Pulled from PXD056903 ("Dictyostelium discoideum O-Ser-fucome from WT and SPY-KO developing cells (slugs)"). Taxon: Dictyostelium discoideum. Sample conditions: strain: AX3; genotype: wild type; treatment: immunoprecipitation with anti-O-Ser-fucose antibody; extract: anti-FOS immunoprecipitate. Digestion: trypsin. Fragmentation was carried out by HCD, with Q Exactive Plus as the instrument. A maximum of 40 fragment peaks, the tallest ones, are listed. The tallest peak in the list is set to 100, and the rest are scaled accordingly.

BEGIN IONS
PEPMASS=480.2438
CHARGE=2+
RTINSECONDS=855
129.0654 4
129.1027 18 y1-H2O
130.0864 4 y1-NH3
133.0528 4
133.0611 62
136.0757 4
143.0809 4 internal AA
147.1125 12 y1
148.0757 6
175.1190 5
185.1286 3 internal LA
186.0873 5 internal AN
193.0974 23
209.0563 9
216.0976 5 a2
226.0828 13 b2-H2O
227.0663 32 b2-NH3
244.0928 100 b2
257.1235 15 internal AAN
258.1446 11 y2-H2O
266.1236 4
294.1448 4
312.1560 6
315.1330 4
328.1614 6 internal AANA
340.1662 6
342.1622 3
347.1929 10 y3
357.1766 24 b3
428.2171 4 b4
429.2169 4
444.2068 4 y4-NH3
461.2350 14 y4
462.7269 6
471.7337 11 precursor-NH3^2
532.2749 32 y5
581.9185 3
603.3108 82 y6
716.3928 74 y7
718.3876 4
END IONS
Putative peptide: DQLAANAEK
Conf.: near certain
Other possibilities: none
Modifications: none
Calculated monoisotopic mass: 958.4720 Da
Mass error: +1.1 ppm
Share of listed intensity explained: 75%
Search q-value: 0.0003
Neutral mass: 958.473 Da
Residues the ladder does not order: D1-Q2, A7-E8